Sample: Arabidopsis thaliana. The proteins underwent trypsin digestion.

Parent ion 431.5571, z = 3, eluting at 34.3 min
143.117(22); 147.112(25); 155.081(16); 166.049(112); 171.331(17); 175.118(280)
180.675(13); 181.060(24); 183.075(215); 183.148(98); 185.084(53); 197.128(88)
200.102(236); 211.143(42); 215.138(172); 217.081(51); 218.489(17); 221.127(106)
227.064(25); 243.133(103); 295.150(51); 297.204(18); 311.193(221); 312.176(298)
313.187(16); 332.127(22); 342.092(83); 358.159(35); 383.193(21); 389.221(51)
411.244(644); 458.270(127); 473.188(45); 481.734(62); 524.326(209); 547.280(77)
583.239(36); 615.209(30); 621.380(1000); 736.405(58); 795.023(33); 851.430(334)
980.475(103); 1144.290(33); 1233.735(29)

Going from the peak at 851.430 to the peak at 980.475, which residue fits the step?
The match is glutamate (E): gap 129.045, residue mass 129.043.

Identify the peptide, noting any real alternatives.
AQLEDDPIVHR
Confidence in the match: very strong

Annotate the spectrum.
y1 = 175.118; y2 = 312.176; y3 = 411.244; y4 = 524.326; y5 = 621.380; y5^2+ = 311.193; y6 = 736.405; y7 = 851.430; y8 = 980.475; y9^2+ = 547.280; b2 = 200.102; b3 = 313.187; y2-NH3 = 295.150; y8-H2O^2+ = 481.734; b2-NH3 = 183.075; internal PI-CO = 183.148; internal PI = 211.143; internal LE-CO = 215.138; internal LE = 243.133; internal LED = 358.159; internal LEDD = 473.188

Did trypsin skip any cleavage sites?
No site was missed.

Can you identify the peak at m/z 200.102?
m/z 200.102, ion b2, the first 2 residues (AQ), charge 1+.